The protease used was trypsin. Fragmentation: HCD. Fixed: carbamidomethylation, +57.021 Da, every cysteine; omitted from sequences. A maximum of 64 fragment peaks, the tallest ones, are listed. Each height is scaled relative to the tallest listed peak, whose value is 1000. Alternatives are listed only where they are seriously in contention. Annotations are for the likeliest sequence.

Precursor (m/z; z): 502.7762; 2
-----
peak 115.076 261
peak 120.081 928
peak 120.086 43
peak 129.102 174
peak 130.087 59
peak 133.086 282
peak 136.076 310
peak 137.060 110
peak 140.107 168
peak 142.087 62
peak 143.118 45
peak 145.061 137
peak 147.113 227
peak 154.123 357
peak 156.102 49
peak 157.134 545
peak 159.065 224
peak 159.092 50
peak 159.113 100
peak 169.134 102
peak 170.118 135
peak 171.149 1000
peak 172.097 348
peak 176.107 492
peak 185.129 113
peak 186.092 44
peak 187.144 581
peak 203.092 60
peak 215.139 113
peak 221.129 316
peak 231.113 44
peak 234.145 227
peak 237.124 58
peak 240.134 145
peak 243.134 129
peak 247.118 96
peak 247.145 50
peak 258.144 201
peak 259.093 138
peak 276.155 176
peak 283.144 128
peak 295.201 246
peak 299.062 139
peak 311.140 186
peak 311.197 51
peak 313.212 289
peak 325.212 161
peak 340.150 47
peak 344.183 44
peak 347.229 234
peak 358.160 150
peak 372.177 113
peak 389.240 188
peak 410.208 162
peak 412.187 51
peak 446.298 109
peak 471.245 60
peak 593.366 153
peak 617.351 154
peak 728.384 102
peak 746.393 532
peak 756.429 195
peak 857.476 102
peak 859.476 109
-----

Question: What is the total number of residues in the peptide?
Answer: 8 residues in total.

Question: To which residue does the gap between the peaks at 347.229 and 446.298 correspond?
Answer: Observed difference: 99.069. Matching residue: valine (V). Residue mass: 99.068.

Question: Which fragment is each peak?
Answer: 147.113 y1; 234.145 y2; 347.229 y3; 446.298 y4; 593.366 y5; 756.429 y6; 857.476 y7; 412.187 b3; 129.102 y1-18; 130.087 y1-17; 215.139 y4-17(2+); 231.113 b2-18; 221.129 a2; 410.208 int(YFV); 120.081 Imm-F; 136.076 Imm-Y

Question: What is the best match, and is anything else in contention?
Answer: FTYFVLSK
Match confidence: firm
Alternatives: none

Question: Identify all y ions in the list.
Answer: y1, y2, y3, y4, y5, y6 and y7.

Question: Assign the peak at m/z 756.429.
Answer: m/z 756.429 corresponds to y6, i.e. the last 6 residues (YFVLSK), charge 1+.

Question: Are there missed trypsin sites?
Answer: No missed sites.